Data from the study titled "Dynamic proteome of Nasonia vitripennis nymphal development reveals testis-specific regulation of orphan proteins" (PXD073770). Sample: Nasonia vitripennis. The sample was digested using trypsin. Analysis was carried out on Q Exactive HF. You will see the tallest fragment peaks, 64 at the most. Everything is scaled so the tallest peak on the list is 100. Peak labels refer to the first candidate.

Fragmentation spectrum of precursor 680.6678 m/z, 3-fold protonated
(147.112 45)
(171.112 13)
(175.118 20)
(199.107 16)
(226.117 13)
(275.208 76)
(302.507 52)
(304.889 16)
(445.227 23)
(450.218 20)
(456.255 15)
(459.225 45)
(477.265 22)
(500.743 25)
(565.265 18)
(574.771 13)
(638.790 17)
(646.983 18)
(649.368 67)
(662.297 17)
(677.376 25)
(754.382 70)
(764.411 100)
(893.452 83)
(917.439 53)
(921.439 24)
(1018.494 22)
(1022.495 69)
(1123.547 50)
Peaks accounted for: 764.411 y7 | 893.452 y8 | 275.208 y2 | 754.382 b7 | 1022.495 y9 | 917.439 b8 | 1123.547 y10 | 459.225 b8^2 | 147.112 y1 | 500.743 b9-H2O^2 | 677.376 y6 | 921.439 y16^2 | 477.265 y4 | 1018.494 b9 | 450.218 b8-H2O^2 | 565.265 b10-H2O^2 | 646.983 y17^3 | 638.790 b11^2 | 199.107 b2 | 456.255 b4 | 171.112 a2
Candidate sequences:
1) TPTRPSNYTEESSLSDKK [99%]
Mods: none
Molecular formula: C85H138N24O34
Theoretical neutral mass: 2038.9807 Da
Mass error: +0.4 ppm
Matched intensity: 79%
Source protein: uS12 prolyl 3-hydroxylase (A0A7M7QDC0)
Organism: Nasonia vitripennis